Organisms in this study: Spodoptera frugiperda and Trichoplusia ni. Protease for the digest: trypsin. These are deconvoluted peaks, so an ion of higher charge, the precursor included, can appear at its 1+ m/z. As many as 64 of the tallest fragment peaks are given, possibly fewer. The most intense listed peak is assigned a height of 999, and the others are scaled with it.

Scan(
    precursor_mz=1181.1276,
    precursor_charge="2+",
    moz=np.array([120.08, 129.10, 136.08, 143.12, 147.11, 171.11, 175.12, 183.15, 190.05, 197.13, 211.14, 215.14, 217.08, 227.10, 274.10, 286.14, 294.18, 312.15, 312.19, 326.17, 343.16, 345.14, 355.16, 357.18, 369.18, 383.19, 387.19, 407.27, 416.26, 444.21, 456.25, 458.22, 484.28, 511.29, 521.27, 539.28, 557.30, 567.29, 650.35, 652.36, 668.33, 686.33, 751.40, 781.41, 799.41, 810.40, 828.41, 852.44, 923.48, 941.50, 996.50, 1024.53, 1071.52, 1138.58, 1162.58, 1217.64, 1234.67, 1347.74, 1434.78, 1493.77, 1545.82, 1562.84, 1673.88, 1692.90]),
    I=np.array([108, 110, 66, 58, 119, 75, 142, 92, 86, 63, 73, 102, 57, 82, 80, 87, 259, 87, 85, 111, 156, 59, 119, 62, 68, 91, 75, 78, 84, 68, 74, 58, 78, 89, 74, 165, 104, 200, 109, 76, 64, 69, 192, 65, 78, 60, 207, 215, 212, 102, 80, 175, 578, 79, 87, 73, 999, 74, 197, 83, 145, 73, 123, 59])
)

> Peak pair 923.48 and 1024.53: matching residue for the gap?
The peaks are 101.05 apart, matching threonine (T) with residue mass 101.05.

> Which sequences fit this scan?
1) LGLGDTLEQSLPLTATTNEIFK - high

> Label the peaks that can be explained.
y11 (1234.67) | y2 (294.18) | y7 (852.44) | y8 (923.48) | y13 (1434.78) | y6 (751.40) | y9 (1024.53) | b6-H2O (539.28) | internal GLGD (343.16) | y14-NH3 (1545.82) | y15-H2O (1673.88) | y1 (147.11) | y1-H2O (129.10) | y5 (650.35) | Imm-F (120.08) | b6 (557.30) | internal TL (215.14) | internal LP-CO (183.15) | internal LGD (286.14) | internal PLT (312.19) | internal GDT (274.10) | b10-H2O (996.50) | y3 (407.27) | internal PLTAT (484.28) | b8 (799.41) | b7-H2O (652.36) | internal LGDT (387.19) | b2 (171.11) | y12 (1347.74) | b5 (456.25) | y11-NH3 (1217.64) | y14 (1562.84) | internal LP (211.14) | b8-H2O (781.41) | internal TL-H2O (197.13) | internal NEI (357.18) | internal EQS (345.14) | internal LEQS (458.22) | a2 (143.12) | internal DT (217.08)

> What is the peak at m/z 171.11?
Identity of m/z 171.11: b2 - the first 2 residues (LG), charge 1+.